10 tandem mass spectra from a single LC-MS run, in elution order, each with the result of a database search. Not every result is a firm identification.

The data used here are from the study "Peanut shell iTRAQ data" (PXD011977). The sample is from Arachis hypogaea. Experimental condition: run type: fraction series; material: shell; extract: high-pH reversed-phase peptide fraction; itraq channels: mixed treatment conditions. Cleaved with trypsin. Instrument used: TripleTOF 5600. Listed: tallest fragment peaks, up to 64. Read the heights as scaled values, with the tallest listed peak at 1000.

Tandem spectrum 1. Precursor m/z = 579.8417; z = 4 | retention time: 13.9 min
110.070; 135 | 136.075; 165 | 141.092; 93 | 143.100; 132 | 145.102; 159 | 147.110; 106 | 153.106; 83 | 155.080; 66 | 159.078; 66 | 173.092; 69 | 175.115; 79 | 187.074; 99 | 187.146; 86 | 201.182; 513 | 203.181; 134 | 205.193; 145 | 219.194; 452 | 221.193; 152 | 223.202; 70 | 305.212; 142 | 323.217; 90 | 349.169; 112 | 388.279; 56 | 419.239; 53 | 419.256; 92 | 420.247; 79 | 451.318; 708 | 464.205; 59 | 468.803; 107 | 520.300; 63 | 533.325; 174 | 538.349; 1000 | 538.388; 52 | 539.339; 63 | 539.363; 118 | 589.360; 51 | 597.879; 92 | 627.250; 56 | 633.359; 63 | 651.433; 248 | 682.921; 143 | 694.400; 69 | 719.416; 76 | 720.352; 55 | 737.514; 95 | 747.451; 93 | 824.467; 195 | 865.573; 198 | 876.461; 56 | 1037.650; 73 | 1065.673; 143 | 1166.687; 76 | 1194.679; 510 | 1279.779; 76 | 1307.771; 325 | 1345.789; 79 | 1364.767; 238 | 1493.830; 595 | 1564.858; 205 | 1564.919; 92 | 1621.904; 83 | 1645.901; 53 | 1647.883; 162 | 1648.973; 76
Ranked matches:
1. (itraq8)-K(itraq8)QAEELGEATISK(itraq8) - 99%
Monoisotopic mass: 2315.3465 Da; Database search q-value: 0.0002; Residues whose order the peaks leave open: none
Labelled peaks:
155.080 → internal AT-18
173.092 → internal AT
305.212 → tag ion
451.318 → y1
468.803 → b3^2
533.325 → b4^2
538.349 → y2
651.433 → y3
737.514 → b1
824.467 → b10-18^2
865.573 → b2
1166.687 → a5
1194.679 → b5
1279.779 → a6
1307.771 → b6
1364.767 → b7
1493.830 → b8
1564.858 → b9
1647.883 → b10-18

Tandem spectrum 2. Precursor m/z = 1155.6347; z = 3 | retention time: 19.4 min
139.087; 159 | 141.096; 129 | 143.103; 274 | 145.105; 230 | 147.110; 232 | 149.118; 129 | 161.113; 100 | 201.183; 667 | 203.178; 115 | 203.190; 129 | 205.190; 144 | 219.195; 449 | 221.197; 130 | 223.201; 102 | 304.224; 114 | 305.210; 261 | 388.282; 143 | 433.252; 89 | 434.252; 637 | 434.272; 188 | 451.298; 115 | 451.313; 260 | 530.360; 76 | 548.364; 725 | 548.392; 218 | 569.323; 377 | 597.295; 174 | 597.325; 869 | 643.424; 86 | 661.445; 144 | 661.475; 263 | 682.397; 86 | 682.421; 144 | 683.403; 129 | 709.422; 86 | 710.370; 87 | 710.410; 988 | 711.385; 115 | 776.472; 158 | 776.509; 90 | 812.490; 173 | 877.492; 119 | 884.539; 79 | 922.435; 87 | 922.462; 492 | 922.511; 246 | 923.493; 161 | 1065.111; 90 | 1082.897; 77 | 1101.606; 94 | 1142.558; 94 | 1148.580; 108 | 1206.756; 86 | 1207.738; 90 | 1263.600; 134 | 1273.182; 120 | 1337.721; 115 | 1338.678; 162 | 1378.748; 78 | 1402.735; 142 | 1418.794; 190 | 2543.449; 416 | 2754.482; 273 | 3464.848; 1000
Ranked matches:
1. (itraq8)-EYIPDPEDK(itraq8)K(itraq8)PEGYDDIPK(itraq8) - 99%
Monoisotopic mass: 3463.8797 Da; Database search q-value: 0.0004; Residues whose order the peaks leave open: P4-D5, P6-E7, K9-D15
Labelled peaks:
305.210 → tag ion
434.252 → b1
451.313 → y1
530.360 → y2-18
548.364 → y2
569.323 → a2
597.325 → b2
661.445 → y3
682.397 → a3
710.410 → b3
776.472 → y4
1148.580 → b7
1263.600 → b8
1402.735 → b16^2
2543.449 → y14

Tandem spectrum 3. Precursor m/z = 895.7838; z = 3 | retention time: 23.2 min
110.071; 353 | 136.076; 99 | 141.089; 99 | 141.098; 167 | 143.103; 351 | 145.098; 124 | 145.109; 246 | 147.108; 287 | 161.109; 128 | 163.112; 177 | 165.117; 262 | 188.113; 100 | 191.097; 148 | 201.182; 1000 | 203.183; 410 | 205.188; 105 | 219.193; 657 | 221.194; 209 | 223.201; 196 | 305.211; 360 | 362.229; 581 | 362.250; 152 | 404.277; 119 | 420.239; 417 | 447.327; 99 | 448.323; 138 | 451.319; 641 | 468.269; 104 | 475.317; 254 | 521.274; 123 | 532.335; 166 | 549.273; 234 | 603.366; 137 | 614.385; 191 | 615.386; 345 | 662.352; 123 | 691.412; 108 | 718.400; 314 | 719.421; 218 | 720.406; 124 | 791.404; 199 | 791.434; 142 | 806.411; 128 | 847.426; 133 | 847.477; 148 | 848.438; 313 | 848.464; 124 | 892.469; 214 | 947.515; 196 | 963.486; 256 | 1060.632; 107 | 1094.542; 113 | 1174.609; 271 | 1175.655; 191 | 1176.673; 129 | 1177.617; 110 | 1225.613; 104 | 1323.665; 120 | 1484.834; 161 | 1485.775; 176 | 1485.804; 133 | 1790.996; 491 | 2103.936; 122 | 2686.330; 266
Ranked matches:
1. (itraq8)-DELETAMTQHGMGDEATIK(itraq8) - 90%
Monoisotopic mass: 2684.3247 Da; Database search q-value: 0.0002; Source protein: non-specific serine/threonine protein kinase (Ahy_A04g021220, A0A445DJR0); Protein's organism: Arachis hypogaea; Residues whose order the peaks leave open: L3-E4, T8-Q9, H10-I18
Labelled peaks:
110.071 → immonium H
305.211 → tag ion
420.239 → b1
451.319 → y1
549.273 → b2
791.404 → b4
892.469 → b5
963.486 → b6
1094.542 → b7
1323.665 → b9
2103.936 → b17-18

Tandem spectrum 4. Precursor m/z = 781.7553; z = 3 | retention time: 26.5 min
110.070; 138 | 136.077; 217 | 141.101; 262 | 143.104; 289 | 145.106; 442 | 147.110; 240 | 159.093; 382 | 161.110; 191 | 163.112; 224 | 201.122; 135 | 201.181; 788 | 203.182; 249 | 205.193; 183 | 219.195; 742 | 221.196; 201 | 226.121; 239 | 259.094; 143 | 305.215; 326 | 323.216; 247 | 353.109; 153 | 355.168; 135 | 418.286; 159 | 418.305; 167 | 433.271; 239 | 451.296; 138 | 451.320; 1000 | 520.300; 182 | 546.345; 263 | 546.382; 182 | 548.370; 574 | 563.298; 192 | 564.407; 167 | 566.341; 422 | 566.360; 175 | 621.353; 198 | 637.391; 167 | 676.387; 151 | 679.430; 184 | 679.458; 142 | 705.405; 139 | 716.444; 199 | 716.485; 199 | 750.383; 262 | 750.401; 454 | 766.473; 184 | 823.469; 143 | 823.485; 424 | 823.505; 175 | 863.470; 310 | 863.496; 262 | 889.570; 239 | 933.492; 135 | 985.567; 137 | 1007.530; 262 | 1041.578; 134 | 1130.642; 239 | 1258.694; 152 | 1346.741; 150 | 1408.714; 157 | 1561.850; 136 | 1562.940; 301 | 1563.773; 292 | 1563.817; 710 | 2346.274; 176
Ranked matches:
1. (itraq8)-GSATEISGIDDGLGSIDK(itraq8) - 99%
Monoisotopic mass: 2342.2427 Da; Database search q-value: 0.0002; Source protein: NHL repeat-containing protein 2 (Ahy_B09g097458, A0A444XP85); Protein's organism: Arachis hypogaea; Residues whose order the peaks leave open: G1-A3, S7-G8, I9-L13
Labelled peaks:
305.215 → tag ion
451.320 → y1
520.300 → b3
566.341 → y2
621.353 → b4
679.430 → y3
750.401 → b5
766.473 → y4
823.485 → y5
863.470 → b6
1007.530 → b8

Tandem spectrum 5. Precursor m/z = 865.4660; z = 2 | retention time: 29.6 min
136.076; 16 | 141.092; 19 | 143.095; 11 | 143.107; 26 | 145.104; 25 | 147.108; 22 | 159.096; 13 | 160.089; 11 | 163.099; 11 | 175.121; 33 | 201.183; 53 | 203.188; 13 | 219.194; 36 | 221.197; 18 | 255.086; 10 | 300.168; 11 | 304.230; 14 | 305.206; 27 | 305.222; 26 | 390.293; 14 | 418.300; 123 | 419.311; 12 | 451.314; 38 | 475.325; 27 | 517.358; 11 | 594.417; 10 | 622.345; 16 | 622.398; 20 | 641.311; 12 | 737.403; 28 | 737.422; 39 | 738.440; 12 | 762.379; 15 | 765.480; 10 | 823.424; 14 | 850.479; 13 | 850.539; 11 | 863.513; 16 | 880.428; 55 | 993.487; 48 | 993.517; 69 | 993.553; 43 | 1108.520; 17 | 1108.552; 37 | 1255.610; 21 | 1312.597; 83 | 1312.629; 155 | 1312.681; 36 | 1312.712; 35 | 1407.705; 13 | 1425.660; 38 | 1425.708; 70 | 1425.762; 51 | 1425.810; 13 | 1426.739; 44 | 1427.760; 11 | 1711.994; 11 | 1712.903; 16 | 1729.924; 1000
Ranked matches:
1. (itraq8)-IGFDIGGGSGTFAAR - 90%
Monoisotopic mass: 1728.9102 Da; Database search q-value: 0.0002; Residues whose order the peaks leave open: G7-S9, G10-A14
Labelled peaks:
175.121 → y1
300.168 → y3-17
418.300 → b1
475.325 → b2
622.345 → y6
622.398 → b3
737.422 → b4
823.424 → y9
880.428 → y10
993.517 → y11
1108.552 → y12
1255.610 → y13
1312.629 → y14
1729.924 → precursor

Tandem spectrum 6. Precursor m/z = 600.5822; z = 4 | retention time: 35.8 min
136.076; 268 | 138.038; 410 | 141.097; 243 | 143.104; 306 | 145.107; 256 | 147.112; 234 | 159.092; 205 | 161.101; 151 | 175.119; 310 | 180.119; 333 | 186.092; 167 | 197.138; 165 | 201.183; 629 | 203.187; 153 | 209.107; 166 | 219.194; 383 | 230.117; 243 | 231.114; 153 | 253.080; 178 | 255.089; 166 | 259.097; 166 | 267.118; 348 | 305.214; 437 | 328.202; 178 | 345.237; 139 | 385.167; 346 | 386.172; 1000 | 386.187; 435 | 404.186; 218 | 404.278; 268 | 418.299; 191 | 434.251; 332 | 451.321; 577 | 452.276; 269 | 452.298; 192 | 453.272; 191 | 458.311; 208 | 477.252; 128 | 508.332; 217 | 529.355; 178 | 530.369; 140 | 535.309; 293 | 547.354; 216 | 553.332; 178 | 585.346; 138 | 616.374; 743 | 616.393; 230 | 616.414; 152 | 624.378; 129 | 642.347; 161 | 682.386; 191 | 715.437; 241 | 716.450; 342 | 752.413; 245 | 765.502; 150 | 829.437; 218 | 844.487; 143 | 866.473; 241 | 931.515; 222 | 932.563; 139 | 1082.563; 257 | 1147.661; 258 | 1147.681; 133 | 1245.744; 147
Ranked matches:
1. (itraq8)-VIFQVIENNNNGSGSAK(itraq8) - 55%
Labelled peaks:
305.214 → tag ion
404.278 → b1
451.321 → y1
Likely interfering peptide: (itraq8)-FTQANSEVSALLGR [z=3] - y1 175.119, y4 458.311, b2 553.332, y6 616.374, y8 844.487, b5 866.473, y9 931.515

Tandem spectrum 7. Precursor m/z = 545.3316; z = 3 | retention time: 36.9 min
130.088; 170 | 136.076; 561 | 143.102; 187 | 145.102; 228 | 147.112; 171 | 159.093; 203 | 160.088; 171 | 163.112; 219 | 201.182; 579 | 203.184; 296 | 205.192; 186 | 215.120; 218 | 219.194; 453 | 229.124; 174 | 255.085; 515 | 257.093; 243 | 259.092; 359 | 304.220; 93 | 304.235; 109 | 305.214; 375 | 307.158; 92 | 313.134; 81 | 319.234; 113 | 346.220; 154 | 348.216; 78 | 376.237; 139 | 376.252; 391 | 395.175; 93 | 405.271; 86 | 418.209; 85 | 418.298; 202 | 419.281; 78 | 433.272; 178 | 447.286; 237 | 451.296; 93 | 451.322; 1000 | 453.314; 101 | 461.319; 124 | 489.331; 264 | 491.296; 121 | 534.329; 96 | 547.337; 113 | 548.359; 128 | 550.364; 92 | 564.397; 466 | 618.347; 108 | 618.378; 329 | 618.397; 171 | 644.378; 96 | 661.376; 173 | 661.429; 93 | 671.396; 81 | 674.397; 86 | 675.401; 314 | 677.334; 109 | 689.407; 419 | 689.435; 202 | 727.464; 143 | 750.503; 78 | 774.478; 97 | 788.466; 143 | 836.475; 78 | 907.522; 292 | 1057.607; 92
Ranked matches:
1. (itraq8)-AIEAFAYLK(itraq8) - 99%
Monoisotopic mass: 1632.9701 Da; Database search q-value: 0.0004; Source protein: Enoyl reductase (ER) domain-containing protein (Ahy_B05g075796, A0A444Z207); Protein's organism: Arachis hypogaea; Residues whose order the peaks leave open: none
Labelled peaks:
136.076 → immonium Y
305.214 → tag ion
376.252 → b1
451.322 → y1
489.331 → b2
564.397 → y2
618.378 → b3
671.396 → b4-18
689.407 → b4
727.464 → y3
836.475 → b5
907.522 → b6

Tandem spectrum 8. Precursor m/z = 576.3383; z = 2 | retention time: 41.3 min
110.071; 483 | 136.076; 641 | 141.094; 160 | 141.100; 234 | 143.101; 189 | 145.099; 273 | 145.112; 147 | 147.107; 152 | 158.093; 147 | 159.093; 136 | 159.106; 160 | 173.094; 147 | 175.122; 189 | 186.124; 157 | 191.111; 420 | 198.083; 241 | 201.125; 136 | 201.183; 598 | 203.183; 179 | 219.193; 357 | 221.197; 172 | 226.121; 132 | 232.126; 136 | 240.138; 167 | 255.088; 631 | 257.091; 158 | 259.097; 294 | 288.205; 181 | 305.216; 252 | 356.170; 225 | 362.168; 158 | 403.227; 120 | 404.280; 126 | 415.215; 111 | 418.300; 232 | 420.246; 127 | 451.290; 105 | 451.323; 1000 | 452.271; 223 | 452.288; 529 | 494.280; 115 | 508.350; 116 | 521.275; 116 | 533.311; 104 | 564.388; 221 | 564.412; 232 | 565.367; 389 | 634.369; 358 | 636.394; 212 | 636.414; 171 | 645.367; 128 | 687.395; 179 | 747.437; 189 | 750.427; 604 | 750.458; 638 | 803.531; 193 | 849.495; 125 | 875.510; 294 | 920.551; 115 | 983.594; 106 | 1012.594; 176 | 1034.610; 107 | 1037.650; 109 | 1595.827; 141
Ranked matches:
1. (itraq8)-FLANVANV - 90%
Monoisotopic mass: 1150.6653 Da; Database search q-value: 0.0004; Residues whose order the peaks leave open: V5-A6
Labelled peaks:
232.126 → y2
305.216 → tag ion
452.288 → b1
565.367 → b2
636.394 → b3
750.458 → b4
920.551 → b6
1034.610 → b7

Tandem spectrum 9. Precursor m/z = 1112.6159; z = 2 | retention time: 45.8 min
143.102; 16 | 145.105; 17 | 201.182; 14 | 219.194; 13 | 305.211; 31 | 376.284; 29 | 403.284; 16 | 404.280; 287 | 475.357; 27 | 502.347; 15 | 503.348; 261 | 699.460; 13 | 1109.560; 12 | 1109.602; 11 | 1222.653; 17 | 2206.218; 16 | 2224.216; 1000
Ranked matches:
1. (itraq8)-VVPVSSELGSFLGASEVSR - 90%
Monoisotopic mass: 2223.2054 Da; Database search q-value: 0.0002; Source protein: DM2 domain-containing protein (Ahy_Scaffold1g107275, A0A444WV91); Protein's organism: Arachis hypogaea; Residues whose order the peaks leave open: P3-V4, S5-E7, G9-R19
Labelled peaks:
305.211 → tag ion
376.284 → a1
404.280 → b1
475.357 → a2
503.348 → b2
699.460 → b4
1109.560 → y11
1222.653 → y12
2224.216 → precursor

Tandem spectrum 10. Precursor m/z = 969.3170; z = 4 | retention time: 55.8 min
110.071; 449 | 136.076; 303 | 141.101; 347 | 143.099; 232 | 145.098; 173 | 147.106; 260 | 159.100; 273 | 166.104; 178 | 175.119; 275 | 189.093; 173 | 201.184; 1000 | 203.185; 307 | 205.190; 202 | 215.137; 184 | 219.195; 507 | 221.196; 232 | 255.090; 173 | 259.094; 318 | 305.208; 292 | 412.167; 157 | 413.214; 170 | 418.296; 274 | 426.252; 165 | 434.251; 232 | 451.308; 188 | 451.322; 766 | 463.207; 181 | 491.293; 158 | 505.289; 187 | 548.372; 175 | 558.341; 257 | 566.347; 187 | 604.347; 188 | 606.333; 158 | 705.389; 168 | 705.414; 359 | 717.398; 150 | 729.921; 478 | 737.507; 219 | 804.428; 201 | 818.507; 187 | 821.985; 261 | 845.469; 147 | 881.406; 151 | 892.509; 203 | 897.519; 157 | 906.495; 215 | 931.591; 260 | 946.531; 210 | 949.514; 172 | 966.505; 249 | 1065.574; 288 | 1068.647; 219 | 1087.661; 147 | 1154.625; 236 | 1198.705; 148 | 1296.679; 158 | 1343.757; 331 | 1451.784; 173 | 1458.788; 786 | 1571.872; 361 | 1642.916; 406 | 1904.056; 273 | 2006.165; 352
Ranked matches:
1. (itraq8)-K(itraq8)SQYLDDIAILTGGTVIREEIGLTLDK(itraq8) - 90%
Monoisotopic mass: 3873.2231 Da; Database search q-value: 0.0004; Source protein: RuBisCO large subunit-binding protein subunit beta (Ahy_B08g091745, A0A444Y2S5); Protein's organism: Arachis hypogaea; Residues whose order the peaks leave open: S2-Y4, L5-D6, T12-L25
Labelled peaks:
136.076 → immonium Y
305.208 → tag ion
451.322 → y1
558.341 → b4^2
566.347 → y2
737.507 → b1
1343.757 → b6
1458.788 → b7
1571.872 → b8
1642.916 → b9
2006.165 → y16